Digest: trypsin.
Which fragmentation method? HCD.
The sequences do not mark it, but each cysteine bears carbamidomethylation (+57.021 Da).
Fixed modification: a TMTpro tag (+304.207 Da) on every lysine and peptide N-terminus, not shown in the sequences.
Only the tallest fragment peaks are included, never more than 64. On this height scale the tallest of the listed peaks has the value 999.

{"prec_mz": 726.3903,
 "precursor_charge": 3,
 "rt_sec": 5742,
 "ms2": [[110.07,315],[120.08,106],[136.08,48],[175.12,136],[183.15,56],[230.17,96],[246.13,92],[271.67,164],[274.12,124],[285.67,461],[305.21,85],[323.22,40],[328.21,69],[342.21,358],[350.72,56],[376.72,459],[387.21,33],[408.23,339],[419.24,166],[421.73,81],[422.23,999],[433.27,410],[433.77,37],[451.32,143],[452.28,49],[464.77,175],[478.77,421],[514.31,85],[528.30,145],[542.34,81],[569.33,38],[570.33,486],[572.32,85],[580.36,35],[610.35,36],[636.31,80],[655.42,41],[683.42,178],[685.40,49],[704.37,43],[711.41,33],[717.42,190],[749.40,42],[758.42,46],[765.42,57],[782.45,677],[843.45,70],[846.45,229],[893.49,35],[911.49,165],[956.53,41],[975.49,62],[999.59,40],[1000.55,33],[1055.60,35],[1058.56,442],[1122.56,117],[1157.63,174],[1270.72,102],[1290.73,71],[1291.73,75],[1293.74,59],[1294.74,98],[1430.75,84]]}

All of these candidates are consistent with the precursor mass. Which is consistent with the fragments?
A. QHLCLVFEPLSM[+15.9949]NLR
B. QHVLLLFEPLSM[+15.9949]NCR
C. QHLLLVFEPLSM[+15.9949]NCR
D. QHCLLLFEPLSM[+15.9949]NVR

The answer is QHLCLVFEPLSM[+15.9949]NLR, option A. b and y ions matched: 17 for A, 4 for B, 6 for C and 8 for D.

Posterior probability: 0.99
Assigned peaks:
mz,ion
110.07,imm(H)
120.08,imm(F)
175.12,y1
246.13,int LC-CO
274.12,int LC
285.67,b2²⁺
305.21,cleaved tag
342.21,b3²⁺
387.21,int LCL
422.23,b4²⁺
433.27,b1
478.77,b5²⁺
528.30,b6²⁺
542.34,a2
570.33,b2
572.32,y5-CH4SO
636.31,y5
655.42,a3
683.42,b3
685.40,y6-CH4SO
749.40,y6
782.45,y7-CH4SO
843.45,b4
846.45,y7
911.49,y8-CH4SO
956.53,b5
975.49,y8
1055.60,b6
1058.56,y9-CH4SO
1122.56,y9
1157.63,y10-CH4SO
1270.72,y11-CH4SO
1430.75,y12-CH4SO